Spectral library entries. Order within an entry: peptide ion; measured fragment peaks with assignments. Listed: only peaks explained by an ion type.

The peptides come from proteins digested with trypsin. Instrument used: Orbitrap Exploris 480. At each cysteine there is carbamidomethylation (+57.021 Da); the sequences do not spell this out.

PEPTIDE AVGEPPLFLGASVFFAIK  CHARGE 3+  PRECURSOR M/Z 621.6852
{120.081, 100} "immonium F"; {143.118, 94} "a(2)+"; {939.526, 62} "y(9)+"
{171.112, 54} "b(2)+"; {754.434, 46} "y(14)++ isotope"; {753.937, 37} "y(14)++"
{625.370, 36} "y(5)+"; {664.366, 29} "b(7)+"; {308.197, 25} "int. PPL"
{147.113, 25} "y(1)+"; {882.500, 21} "y(8)+"; {1052.610, 17} "y(10)+"
{478.303, 17} "y(4)+"; {455.267, 15} "int. PPLF"; {228.133, 15} "b(3)+"
{724.440, 14} "y(6)+"; {260.196, 14} "y(2)+"; {331.234, 14} "y(3)+"
{366.178, 11} "int. FFA"; {187.071, 10} "int. GE"; {130.086, 9} "y(1)-NH3+"
{284.124, 8} "int. GEP"; {357.174, 7} "b(4)+"; {211.144, 7} "int. PL"
{129.102, 7} "y(1)-H2O+"; {329.183, 7} "a(4)+"; {295.145, 7} "int. FF"
{1199.669, 6} "y(11)+"; {793.432, 6} "b(8)-H2O+"
Confidence: 0.99